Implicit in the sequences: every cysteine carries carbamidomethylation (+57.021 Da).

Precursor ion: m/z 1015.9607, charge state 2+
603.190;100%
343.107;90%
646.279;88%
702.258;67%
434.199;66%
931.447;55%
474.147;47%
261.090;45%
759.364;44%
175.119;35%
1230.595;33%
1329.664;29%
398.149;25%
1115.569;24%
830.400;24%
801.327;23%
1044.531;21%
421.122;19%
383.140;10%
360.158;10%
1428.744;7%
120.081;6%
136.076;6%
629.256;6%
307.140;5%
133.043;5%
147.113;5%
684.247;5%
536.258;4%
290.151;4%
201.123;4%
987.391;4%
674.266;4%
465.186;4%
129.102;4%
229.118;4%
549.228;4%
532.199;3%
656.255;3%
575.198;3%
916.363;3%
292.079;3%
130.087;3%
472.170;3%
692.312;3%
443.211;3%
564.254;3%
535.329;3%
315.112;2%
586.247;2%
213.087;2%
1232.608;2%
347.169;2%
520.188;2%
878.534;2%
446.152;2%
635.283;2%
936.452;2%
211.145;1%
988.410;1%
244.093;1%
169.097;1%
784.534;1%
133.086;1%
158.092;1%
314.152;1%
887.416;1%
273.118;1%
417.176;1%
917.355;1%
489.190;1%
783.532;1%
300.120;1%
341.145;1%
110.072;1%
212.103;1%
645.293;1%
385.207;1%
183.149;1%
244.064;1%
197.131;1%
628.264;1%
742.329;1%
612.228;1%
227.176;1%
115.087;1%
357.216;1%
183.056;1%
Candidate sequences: {"[-17.0265]-QACMEVVDAITALPDSGDR": 0.99}
Monoisotopic mass: 2029.9085 Da | Error: -0.8 ppm | Intensity explained: 88% | Bond coverage: 15 of 18 | Neutral mass: 2029.907 Da | Order not shown by the fragments: Q1-C3, G17-D18
Peak annotations:
m/z 175.12: y1
m/z 347.17: y3
m/z 434.20: y4
m/z 549.23: y5
m/z 646.28: y6
m/z 759.36: y7
m/z 830.40: y8
m/z 931.45: y9
m/z 1044.53: y10
m/z 1115.57: y11
m/z 1230.60: y12
m/z 1329.66: y13
m/z 1428.74: y14
m/z 343.11: b3
m/z 474.15: b4
m/z 603.19: b5
m/z 702.26: b6
m/z 801.33: b7
m/z 987.39: b9
m/z 158.09: y1-NH3
m/z 273.12: y2-NH3
m/z 417.18: y4-NH3
m/z 532.20: y5-NH3
m/z 628.26: y6-H2O
m/z 629.26: y6-NH3
m/z 742.33: y7-NH3
m/z 684.25: b6-H2O
m/z 315.11: a3
m/z 446.15: a4
m/z 575.20: a5
m/z 674.27: a6
m/z 183.15: int. LP-CO
m/z 201.12: int. EV-CO
m/z 211.15: int. LP
m/z 213.09: int. PD
m/z 229.12: int. EV
m/z 261.09: int. ME
m/z 292.08: int. CM
m/z 300.12: int. PDS
m/z 357.22: int. AITA
m/z 360.16: int. MEV
m/z 385.21: int. VVDA
m/z 421.12: int. CME
m/z 443.21: int. EVVD
m/z 472.17: int. PDSGD
m/z 520.19: int. CMEV
m/z 133.04: imm(C(cam))

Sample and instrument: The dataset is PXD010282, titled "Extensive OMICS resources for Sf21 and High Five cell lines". Species listed for the study: Spodoptera frugiperda and Trichoplusia ni. The sample: strain: Sf21; material: cells; extract: tryptic peptides, high pH reversed-phase prefractionated; method: MaxQuant Andromeda peak list, HCD FTMS. Digestion: trypsin. Multiply charged fragments may be listed at their singly charged m/z, since the data were charge-deconvoluted.